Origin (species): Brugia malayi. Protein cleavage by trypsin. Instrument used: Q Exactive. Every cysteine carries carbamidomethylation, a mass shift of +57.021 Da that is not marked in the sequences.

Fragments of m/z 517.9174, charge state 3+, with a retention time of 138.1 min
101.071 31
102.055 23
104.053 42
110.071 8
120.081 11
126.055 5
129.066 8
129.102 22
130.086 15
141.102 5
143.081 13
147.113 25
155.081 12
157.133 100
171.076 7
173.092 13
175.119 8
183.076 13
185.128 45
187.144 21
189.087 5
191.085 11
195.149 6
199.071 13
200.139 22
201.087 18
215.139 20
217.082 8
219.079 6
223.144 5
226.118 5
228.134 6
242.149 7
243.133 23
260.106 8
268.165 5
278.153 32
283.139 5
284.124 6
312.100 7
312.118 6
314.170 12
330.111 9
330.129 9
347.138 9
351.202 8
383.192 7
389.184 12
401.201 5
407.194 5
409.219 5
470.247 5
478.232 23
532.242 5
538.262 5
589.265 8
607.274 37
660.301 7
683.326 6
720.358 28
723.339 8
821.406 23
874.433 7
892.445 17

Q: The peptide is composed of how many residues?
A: A total of 14 residues.

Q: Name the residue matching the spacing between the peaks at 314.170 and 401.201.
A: Here the gap is 87.031, a match for serine (S) with its residue mass of 87.032.

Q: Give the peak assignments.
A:
  147.113 y1
  278.153 y2
  407.194 y3
  478.232 y4
  607.274 y5
  720.358 y6
  821.406 y7
  892.445 y8
  185.128 b2
  314.170 b3
  401.201 b4
  532.242 b5
  660.301 b6
  129.102 y1-18
  130.086 y1-17
  389.184 y3-18
  589.265 y5-18
  874.433 y8-18
  383.192 b4-18
  157.133 a2
  155.081 int AT-18
  173.092 int AT
  183.076 int EA-18
  187.144 int TL-28
  189.087 int ES-28
  191.085 int SM-28
  199.071 int ES-18
  201.087 int EA
  215.139 int TL
  217.082 int ES
  219.079 int SM
  243.133 int LE
  260.106 int MQ
  312.118 int EAE-18
  330.129 int EAE
  347.138 int SMQ
  101.071 immonium Q
  102.055 immonium E
  104.053 immonium M

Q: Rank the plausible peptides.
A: ALESMQATLEAEMK
Match confidence: 99%
Also possible: none

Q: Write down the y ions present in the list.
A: y1, y2, y3, y4, y5, y6, y7 and y8.

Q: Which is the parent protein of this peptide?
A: BMA-MYO-3 (Bma-myo-3, A0A1P6BIP7), residues 1607 to 1620.

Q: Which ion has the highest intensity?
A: The annotation at m/z 157.133 is a2, which stands for the first 2 residues (AL), charge 1+, minus CO.

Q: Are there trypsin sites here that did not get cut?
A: No.